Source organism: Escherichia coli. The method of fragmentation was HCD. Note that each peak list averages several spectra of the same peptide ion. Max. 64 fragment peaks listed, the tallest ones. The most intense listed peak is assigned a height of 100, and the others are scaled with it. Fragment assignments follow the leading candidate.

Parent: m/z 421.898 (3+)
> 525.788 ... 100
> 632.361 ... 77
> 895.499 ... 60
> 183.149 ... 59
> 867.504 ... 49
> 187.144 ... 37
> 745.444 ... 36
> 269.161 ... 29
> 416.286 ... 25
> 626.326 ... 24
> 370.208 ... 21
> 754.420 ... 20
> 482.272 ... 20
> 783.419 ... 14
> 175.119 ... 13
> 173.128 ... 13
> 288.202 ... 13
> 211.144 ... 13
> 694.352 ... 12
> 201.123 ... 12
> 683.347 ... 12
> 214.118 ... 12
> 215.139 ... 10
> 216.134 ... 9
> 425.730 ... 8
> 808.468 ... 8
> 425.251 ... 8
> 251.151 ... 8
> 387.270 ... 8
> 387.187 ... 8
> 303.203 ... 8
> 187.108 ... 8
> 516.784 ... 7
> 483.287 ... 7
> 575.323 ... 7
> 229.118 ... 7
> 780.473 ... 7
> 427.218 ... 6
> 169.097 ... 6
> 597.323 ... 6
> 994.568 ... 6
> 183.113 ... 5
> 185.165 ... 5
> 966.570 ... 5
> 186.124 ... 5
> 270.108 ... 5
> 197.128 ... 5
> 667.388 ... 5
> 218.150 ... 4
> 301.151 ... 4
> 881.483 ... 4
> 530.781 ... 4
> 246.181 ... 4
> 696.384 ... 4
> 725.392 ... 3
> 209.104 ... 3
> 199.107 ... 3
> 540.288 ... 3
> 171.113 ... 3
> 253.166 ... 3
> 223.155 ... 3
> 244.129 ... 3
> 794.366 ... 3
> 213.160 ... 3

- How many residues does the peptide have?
  Residues: 13.

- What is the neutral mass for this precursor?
  Result 1262.672 Da; calc: (m/z − 1.00728) × 3.

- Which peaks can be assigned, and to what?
  y2 +IH = 269.16; y4 +GV = 425.25; y7 +PGD = 694.35; y8++ +R = 425.73; y9++ +L = 482.27; y10++ +S = 525.79; y11++ +V = 575.32; b3 +GGV = 214.12; b4 +S = 301.15; b7 +LRP = 667.39; y2-H2O = 251.15; y10-H2O++ = 516.78; a3 = 186.12; int GVS = 244.13; int PGD = 270.11

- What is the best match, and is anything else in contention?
  #1 GGVSLRPGDGVIH | confident, 99%

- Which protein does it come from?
  Aconitate hydratase B (acnB, P36683), residues 468 to 480.